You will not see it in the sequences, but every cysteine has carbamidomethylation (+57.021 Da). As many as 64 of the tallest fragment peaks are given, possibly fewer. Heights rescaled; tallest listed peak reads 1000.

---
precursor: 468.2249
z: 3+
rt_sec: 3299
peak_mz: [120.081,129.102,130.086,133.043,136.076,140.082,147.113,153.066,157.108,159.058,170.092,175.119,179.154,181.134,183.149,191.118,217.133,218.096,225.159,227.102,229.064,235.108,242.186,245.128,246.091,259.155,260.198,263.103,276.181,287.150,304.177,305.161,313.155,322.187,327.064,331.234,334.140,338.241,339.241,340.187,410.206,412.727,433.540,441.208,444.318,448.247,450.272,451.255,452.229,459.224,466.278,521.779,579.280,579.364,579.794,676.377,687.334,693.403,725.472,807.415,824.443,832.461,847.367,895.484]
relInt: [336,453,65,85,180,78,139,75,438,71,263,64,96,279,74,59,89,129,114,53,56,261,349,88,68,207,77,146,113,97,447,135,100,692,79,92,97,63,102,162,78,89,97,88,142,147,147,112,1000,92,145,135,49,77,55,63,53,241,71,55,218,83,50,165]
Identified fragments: 120.081 [F immonium], 129.102 [y1-H2O], 130.086 [y1-NH3], 136.076 [Y immonium], 147.113 [y1], 218.096 [a2], 229.064 [b2-NH3], 246.091 [b2], 334.140 [int. DFA], 412.727 [y6(2+)], 448.247 [y7(2+)], 466.278 [y3], 521.779 [y8(2+)], 579.364 [y4], 676.377 [y5-NH3], 693.403 [y5], 807.415 [y6-NH3], 824.443 [y6], 895.484 [y7]
Shortlist: {"NMDFAMNLYRK": 0.99}
Chemical formula: C61H95N17O17S2
Theoretical neutral mass: 1401.6533 Da
Error: -0.3 ppm
Matched intensity: 28%
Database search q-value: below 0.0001
Taxon: Dicentrarchus labrax
Order taken from the database: N1-M2, Y9-R10
Probable second peptide in the scan: KDNTIDCIIAIK, charge 3, m/z 468.59; its peaks: 260.198 [y2], 331.234 [y3], 444.318 [y4], 687.334 [b6], 832.461 [y7], 847.367 [b7]

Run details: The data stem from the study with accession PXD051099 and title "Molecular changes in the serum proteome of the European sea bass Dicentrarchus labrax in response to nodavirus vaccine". Species of origin: Dicentrarchus labrax. Conditions of this sample: material: blood serum. The proteins were cleaved with trypsin. Recorded on Orbitrap Exploris 480.